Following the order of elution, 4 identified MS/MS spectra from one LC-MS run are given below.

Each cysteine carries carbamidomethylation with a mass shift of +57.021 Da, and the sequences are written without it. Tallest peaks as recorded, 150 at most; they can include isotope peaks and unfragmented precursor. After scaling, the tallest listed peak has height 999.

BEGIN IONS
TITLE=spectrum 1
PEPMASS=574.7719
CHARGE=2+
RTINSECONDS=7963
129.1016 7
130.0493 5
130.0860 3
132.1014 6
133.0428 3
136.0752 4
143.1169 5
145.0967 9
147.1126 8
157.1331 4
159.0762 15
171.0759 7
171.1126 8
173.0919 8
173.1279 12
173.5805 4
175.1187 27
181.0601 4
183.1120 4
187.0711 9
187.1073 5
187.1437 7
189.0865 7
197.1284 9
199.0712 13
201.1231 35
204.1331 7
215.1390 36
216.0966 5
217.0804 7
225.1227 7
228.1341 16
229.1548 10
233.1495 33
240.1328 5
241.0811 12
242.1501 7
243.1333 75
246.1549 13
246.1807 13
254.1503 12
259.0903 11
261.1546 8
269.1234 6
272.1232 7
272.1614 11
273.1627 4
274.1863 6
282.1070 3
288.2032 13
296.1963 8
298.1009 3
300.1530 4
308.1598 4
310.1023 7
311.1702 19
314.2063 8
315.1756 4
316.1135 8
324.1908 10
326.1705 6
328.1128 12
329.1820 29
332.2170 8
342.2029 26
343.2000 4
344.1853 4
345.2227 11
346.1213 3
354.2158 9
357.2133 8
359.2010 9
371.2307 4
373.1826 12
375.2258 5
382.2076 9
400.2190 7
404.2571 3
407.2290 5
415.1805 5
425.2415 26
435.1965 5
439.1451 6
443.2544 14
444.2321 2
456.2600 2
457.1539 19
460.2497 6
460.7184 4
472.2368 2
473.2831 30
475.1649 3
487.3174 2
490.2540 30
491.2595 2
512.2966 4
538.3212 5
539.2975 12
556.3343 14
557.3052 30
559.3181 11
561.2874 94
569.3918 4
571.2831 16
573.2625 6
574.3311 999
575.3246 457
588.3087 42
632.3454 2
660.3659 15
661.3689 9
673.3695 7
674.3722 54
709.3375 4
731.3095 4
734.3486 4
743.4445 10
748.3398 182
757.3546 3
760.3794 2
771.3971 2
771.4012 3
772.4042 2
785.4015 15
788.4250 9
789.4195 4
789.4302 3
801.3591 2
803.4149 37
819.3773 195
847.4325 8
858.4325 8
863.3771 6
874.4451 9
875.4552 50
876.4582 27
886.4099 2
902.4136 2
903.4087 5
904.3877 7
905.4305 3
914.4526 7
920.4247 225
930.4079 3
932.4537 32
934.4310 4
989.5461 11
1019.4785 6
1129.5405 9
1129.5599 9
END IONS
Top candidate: ESEEIADEVK
Reliability: very high, 99%
Not ruled out: none
Monoisotopic mass: 1147.5245 Da; Intensity explained: 11%; Observed mass: 1147.529 Da
What each peak is: 129.1016 y1-H2O, 130.0860 y1-NH3, 147.1126 y1, 189.0865 a2, 199.0712 b2-H2O, 217.0804 b2, 229.1548 y2-NH3, 246.1807 y2, 298.1009 internal ADE-H2O, 300.1530 internal IAD, 316.1135 internal ADE, 328.1128 b3-H2O, 346.1213 b3, 357.2133 y3-H2O, 375.2258 y3, 415.1805 internal ADEV, 457.1539 b4-H2O, 472.2368 y4-H2O, 475.1649 b4, 490.2540 y4, 491.2595 y4 iso1, 561.2874 y5, 674.3722 y6, 785.4015 y7-H2O, 803.4149 y7, 914.4526 y8-H2O, 932.4537 y8, 1019.4785 y9

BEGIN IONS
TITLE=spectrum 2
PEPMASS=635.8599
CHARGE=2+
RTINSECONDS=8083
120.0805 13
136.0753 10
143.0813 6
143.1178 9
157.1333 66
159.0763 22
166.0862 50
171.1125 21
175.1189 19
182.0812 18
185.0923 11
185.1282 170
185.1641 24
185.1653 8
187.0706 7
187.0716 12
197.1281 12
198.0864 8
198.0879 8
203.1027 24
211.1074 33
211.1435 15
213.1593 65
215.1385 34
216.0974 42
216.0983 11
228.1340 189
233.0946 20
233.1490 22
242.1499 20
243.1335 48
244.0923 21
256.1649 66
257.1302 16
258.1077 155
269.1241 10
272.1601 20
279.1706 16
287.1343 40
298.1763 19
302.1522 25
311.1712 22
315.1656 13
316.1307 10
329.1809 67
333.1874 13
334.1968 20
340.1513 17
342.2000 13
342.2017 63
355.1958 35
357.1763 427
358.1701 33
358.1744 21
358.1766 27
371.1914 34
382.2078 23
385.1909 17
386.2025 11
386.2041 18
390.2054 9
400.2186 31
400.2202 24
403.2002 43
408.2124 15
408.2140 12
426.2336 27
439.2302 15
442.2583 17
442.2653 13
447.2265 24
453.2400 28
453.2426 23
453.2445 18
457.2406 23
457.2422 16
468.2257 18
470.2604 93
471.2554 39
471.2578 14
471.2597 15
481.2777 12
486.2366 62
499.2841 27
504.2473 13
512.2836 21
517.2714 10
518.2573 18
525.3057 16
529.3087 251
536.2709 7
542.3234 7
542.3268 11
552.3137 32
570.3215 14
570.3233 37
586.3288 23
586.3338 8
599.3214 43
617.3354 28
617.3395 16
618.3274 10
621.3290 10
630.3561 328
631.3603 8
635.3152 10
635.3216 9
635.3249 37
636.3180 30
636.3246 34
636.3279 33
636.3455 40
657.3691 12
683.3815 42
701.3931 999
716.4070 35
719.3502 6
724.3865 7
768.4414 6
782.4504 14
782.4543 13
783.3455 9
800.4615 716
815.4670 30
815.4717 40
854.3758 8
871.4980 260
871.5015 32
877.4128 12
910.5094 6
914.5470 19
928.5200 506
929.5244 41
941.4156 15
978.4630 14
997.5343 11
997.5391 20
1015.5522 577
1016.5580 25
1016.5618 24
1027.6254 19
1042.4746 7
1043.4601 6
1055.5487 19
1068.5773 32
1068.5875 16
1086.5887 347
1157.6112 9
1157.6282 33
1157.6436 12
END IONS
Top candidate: LAASGAVATPVASR
Reliability: very high, 99%
Not ruled out: none
Monoisotopic mass: 1269.7041 Da; Intensity explained: 65%; Observed mass: 1269.705 Da
What each peak is: 143.0813 internal AA, 143.1178 internal AV-CO, 157.1333 a2, 159.0763 internal AS, 171.1125 internal AV, 175.1189 y1, 185.1282 b2, 197.1281 internal PV, 198.0864 internal ASG-H2O, 216.0974 internal ASG, 228.1340 internal GAV, 242.1499 internal AVA, 256.1649 b3, 272.1601 internal VAT, 287.1343 internal AASG, 298.1763 internal TPV, 315.1656 internal SGAV, 333.1874 y3, 355.1958 internal PVAS, 382.2078 b5-H2O, 400.2186 b5, 453.2445 b6-H2O, 471.2554 b6, 512.2836 y5-NH3, 529.3087 y5, 542.3268 a7, 552.3137 b7-H2O, 570.3233 b7, 630.3561 y6, 631.3603 y6 iso1, 683.3815 y7-H2O, 701.3931 y7, 782.4504 y8-H2O, 800.4615 y8, 871.4980 y9, 910.5094 y10-H2O, 928.5200 y10, 929.5244 y10 iso1, 997.5391 y11-H2O, 1015.5522 y11, 1016.5580 y11 iso1, 1016.5618 y11 iso1, 1068.5773 y12-H2O, 1086.5887 y12, 1157.6282 y13

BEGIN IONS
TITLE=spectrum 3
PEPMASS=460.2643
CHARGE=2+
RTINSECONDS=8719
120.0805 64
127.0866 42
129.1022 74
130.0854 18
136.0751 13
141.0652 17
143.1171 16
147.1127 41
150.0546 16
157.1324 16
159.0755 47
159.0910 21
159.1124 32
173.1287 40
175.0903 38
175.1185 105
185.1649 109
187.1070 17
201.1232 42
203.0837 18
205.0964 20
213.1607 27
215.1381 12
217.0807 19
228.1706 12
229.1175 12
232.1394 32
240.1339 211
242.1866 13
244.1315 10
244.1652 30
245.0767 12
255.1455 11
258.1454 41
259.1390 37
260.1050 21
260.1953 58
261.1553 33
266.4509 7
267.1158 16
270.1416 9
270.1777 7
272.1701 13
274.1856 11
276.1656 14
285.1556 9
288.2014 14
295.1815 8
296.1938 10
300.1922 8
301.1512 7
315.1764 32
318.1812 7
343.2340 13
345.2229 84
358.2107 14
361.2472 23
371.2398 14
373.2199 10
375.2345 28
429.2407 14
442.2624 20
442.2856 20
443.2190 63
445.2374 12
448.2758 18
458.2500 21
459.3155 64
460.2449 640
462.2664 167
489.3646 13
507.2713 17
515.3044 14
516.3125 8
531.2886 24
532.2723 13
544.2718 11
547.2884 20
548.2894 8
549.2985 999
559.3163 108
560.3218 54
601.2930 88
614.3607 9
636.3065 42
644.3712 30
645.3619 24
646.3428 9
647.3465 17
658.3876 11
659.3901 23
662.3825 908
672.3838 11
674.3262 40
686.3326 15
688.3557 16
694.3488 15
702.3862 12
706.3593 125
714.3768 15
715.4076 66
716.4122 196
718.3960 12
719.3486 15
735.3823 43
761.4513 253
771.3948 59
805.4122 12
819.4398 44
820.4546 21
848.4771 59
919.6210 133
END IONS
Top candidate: ASVISSVTR
Reliability: very high, 99%
Not ruled out: none
Monoisotopic mass: 918.5134 Da; Intensity explained: 51%; Observed mass: 918.514 Da
What each peak is: 141.0652 b2-H2O, 159.0755 b2, 159.1124 internal SV-CO, 173.1287 internal IS-CO, 175.1185 y1, 185.1649 internal VI-CO, 187.1070 internal SV, 201.1232 internal IS, 213.1607 internal VI, 240.1339 b3-H2O, 258.1454 b3, 259.1390 y2-NH3, 276.1656 y2, 300.1922 internal SVI, 358.2107 y3-NH3, 375.2345 y3, 445.2374 y4-NH3, 462.2664 y4, 531.2886 y5-H2O, 532.2723 y5-NH3, 549.2985 y5, 645.3619 y6-NH3, 662.3825 y6, 761.4513 y7, 848.4771 y8

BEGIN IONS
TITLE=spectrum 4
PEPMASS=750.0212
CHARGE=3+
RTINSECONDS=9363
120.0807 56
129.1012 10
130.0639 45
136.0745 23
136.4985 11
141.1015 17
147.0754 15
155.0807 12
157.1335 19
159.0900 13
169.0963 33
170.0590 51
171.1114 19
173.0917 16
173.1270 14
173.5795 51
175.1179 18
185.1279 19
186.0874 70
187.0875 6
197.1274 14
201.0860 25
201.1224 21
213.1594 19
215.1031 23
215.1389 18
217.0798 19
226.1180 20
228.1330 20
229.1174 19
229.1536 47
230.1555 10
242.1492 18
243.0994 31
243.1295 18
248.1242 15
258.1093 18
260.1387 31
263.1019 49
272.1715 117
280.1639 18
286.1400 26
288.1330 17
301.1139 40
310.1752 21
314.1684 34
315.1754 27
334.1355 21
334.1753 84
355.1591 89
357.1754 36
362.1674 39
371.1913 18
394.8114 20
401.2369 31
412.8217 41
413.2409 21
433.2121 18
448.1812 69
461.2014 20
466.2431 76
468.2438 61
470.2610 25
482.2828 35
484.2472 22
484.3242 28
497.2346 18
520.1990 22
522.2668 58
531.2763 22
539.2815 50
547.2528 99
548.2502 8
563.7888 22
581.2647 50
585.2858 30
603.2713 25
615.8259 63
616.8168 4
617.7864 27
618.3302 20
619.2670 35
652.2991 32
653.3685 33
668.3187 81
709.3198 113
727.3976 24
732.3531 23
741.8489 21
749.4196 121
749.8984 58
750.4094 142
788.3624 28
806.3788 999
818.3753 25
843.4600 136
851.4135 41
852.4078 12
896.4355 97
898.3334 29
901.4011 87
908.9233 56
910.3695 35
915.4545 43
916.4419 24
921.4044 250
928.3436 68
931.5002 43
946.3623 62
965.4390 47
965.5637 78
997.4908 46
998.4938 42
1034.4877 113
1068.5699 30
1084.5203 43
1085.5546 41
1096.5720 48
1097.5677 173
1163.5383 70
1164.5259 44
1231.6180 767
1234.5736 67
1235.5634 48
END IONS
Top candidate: NADFVPAGEIAEIDPGADGAYR
Reliability: very high, 99%
Not ruled out: none
Monoisotopic mass: 2247.0444 Da; Intensity explained: 39%; Observed mass: 2247.042 Da
What each peak is: 120.0807 Imm-F, 136.0745 Imm-Y, 175.1179 y1, 186.0874 b2, 226.1180 internal PAG, 258.1093 internal AGE, 301.1139 b3, 314.1684 internal EIA, 355.1591 y7²⁺, 362.1674 internal DFV, 371.1913 internal AGEI, 448.1812 b4, 461.2014 y9²⁺, 466.2431 y4, 468.2438 internal PAGEI, 539.2815 internal PAGEIA, 547.2528 b5, 581.2647 y5, 617.7864 y12²⁺, 652.2991 y6, 709.3198 y7, 788.3624 y8-H2O, 806.3788 y8, 851.4135 y17²⁺, 901.4011 b9, 921.4044 y9, 1034.4877 y10, 1163.5383 y11, 1234.5736 y12

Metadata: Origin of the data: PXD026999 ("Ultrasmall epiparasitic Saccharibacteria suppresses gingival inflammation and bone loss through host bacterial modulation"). The sample was obtained from Schaalia odontolytica. Cells grown 24 h in BHI; SDS boiling, freeze-thaw and washes to purify cell walls; mutanolysin release of cell wall proteins; FASP trypsin digestion; C18 cleanup; nanoLC-MS/MS on Orbitrap Fusion. Experimental condition: material: cell wall; medium: brain heart infusion (BHI) broth; time: 24 h growth; extract: mutanolysin-released cell wall proteins. Peptides were produced with trypsin as the protease. Instrument for these spectra: Orbitrap Fusion.